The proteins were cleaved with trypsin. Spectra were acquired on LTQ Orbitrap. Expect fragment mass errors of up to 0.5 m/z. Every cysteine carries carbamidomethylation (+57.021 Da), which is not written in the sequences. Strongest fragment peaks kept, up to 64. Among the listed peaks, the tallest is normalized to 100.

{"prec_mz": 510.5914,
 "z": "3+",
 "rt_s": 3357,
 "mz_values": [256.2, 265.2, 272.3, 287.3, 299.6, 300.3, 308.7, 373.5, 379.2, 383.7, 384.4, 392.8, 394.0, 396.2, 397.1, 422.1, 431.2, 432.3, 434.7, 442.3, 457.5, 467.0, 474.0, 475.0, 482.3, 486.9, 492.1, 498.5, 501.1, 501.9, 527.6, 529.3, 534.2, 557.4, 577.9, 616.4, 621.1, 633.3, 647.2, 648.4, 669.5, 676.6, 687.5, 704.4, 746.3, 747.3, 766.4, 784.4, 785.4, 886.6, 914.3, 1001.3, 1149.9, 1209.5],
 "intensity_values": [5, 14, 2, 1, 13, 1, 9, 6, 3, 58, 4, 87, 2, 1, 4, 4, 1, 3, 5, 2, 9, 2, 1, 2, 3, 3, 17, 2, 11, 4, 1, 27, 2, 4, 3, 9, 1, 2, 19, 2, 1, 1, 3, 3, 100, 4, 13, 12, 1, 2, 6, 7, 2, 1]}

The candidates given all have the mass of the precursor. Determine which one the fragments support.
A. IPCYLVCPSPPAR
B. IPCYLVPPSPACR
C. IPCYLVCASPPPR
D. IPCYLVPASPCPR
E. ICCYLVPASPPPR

Choice D (IPCYLVPASPCPR).

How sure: high
Explained peaks:
- y4++, 265.2
- y2, 272.3
- y5++, 308.7
- b6++, 373.5
- y7-H2O++, 383.7
- y7++, 392.8
- b7++, 422.1
- y3, 432.3
- b8++, 457.5
- b9-H2O++, 492.1
- b9++, 501.1
- y4, 529.3
- b4, 534.2
- y5, 616.4
- b5, 647.2
- b6, 746.3
- b6 13C, 747.3
- y7-H2O, 766.4
- y7, 784.4
- y7 13C, 785.4
- b8, 914.3
- b9, 1001.3